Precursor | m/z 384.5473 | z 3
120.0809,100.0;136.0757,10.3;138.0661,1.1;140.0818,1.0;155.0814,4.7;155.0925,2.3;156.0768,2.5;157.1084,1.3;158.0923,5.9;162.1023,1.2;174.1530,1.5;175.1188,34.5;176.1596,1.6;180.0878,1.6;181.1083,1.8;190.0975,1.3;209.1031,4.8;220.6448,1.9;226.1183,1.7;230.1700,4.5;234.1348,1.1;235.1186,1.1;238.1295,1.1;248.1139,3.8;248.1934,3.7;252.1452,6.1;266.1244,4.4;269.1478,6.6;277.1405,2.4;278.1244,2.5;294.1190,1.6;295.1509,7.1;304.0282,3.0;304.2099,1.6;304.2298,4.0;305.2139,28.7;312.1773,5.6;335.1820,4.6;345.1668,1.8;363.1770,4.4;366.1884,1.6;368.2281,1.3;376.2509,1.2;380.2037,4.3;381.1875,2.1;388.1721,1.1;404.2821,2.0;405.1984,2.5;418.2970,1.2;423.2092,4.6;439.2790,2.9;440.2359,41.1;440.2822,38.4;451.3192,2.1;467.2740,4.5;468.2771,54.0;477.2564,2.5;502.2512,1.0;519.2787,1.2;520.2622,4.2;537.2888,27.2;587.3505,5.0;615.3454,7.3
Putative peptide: [TMTpro]-YFPGAHR
Confidence: 99%
Elemental formula: C48[13C]7H79N13[15N]2O12 | Theoretical neutral mass: 1150.6208 Da | Error: -0.6 ppm | Matched intensity: 82% | Bond coverage: 5 of 6 | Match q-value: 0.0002 | Neutral mass: 1150.620 Da
Assignments:
y1+ 175.1188
y2+ 312.1773
y4+ 440.2359
y5+ 537.2888
y5++ 269.1478
b1+ 468.2771
b2+ 615.3454
y1-H2O+ 157.1084
y1-NH3+ 158.0923
y2-NH3+ 295.1509
y3-NH3+ 366.1884
y4-NH3+ 423.2092
y5-NH3+ 520.2622
a1+ 440.2822
a2+ 587.3505
PG internal 155.0814
AH-CO internal 181.1083
AH internal 209.1031
PGA internal 226.1183
GAH internal 266.1244
PGAH internal 363.1770
imm. F 120.0809
imm. Y 136.0757
whole tag 305.2139

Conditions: Biological source: Rattus norvegicus. Sample details: strain: Wistar (RjHan:WI), male; material: liver; fraction: 2. Enzyme: trypsin. MS instrument: Q Exactive HF | fragmentation: HCD.